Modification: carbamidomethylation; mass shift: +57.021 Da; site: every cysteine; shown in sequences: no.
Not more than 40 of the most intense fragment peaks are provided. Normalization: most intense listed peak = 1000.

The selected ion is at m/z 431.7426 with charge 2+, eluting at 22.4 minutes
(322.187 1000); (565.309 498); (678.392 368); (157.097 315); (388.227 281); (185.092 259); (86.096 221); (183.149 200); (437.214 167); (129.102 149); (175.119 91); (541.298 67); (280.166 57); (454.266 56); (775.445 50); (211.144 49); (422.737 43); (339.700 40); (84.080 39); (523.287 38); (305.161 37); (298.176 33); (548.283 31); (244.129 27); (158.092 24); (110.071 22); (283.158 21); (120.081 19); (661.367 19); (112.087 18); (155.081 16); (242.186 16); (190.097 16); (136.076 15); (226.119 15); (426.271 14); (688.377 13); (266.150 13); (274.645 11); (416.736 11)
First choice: SPIKDFR (0.99)
Mods: none
Mass error: -0.2 ppm
Explained intensity: 94%
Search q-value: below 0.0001
Observed mass: 861.471 Da
Explained peaks:
(322.187 1000) <y2>; (565.309 498) <y4>; (678.392 368) <y5>; (157.097 315) <a2>; (388.227 281) <y6^2>; (185.092 259) <b2>; (86.096 221) <immonium L/I>; (183.149 200) <PI-CO internal>; (437.214 167) <y3>; (129.102 149) <n/a>; (175.119 91) <y1>; (541.298 67) <b5>; (280.166 57) <b3-H2O>; (454.266 56) <PIKD internal>; (775.445 50) <y6>; (211.144 49) <PI internal>; (422.737 43) <precursor-H2O^2>; (339.700 40) <y5^2>; (84.080 39) <immonium K-NH3>; (523.287 38) <b5-H2O>; (305.161 37) <y2-NH3>; (298.176 33) <b3>; (548.283 31) <y4-NH3>; (244.129 27) <KD internal>; (158.092 24) <y1-NH3>; (110.071 22) <n/a>; (283.158 21) <y4^2>; (120.081 19) <immonium F>; (661.367 19) <y5-NH3>; (112.087 18) <immonium R-NH3>; (155.081 16) <n/a>; (242.186 16) <IK internal>; (190.097 16) <n/a>; (136.076 15) <n/a>; (226.119 15) <n/a>; (426.271 14) <b4>; (688.377 13) <n/a>; (266.150 13) <n/a>; (274.645 11) <y4-NH3^2>; (416.736 11) <n/a>

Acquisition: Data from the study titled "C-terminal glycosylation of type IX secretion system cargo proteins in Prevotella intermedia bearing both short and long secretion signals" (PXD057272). Sample origin: Prevotella intermedia ATCC 25611 = DSM 20706. Experimental condition: strain: ATCC 25611; medium: brain-heart infusion and tryptic soy broth with hemin, vitamin K and cysteine; time: 24 h growth. Digestion of the proteins employed trypsin. Recorded on Orbitrap Fusion Lumos.